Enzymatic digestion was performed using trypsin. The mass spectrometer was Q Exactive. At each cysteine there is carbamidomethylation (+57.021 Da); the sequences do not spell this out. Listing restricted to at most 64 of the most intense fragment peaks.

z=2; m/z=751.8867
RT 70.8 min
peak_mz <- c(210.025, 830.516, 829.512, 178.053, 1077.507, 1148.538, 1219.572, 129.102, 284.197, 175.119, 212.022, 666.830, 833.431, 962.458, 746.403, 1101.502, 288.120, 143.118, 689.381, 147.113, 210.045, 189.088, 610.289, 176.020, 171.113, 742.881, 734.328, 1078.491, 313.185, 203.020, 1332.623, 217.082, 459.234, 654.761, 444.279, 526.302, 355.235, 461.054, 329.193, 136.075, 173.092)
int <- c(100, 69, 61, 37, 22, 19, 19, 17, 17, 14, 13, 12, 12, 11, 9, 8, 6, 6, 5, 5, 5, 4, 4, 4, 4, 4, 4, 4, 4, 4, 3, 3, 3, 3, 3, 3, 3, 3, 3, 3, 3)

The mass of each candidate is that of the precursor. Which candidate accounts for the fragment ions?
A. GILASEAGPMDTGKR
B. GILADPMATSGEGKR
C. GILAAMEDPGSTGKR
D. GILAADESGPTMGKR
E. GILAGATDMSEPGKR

Answer D: GILAADESGPTMGKR. Matched b and y ion counts: 8 for A, 8 for B, 9 for C, 13 for D and 8 for E.

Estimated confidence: high, 99%
Marked peaks:
| m/z | ion |
|---|---|
| 143.12 | a2 |
| 171.11 | b2 |
| 175.12 | y1 |
| 284.20 | b3 |
| 355.24 | b4 |
| 610.29 | y12++ |
| 666.83 | y13++ |
| 689.38 | y6 |
| 742.88 | precursor-H2O++ |
| 746.40 | y7 |
| 833.43 | y8 |
| 962.46 | y9 |
| 1077.51 | y10 |
| 1148.54 | y11 |
| 1219.57 | y12 |